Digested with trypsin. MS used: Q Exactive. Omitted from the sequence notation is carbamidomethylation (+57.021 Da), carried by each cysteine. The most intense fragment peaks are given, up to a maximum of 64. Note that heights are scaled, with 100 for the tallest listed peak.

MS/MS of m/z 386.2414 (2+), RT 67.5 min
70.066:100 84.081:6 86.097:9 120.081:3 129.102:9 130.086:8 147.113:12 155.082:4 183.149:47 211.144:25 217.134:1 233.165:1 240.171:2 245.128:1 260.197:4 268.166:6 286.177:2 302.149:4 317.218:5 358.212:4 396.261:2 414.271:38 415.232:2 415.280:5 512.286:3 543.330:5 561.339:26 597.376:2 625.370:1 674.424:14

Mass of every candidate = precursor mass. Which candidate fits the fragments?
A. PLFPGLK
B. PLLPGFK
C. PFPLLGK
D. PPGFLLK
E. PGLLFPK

PLFPGLK, candidate A. b and y ions that find a matching peak: 10 for A, 5 for B, 5 for C, 5 for D and 5 for E.

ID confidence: 99%
Peak identities:
mz,ion
147.113,y(1)
260.197,y(2)
317.218,y(3)
414.271,y(4)
561.339,y(5)
674.424,y(6)
211.144,b(2)
358.212,b(3)
512.286,b(5)
625.370,b(6)
129.102,y(1)-H2O
130.086,y(1)-NH3
396.261,y(4)-H2O
183.149,a(2)
597.376,a(6)
155.082,int(PG)
217.134,int(FP-CO)
245.128,int(FP)
268.166,int(PGL)
302.149,int(FPG)
415.232,int(LFPG)
70.066,imm. P
84.081,imm. K-NH3
86.097,imm. L/I
120.081,imm. F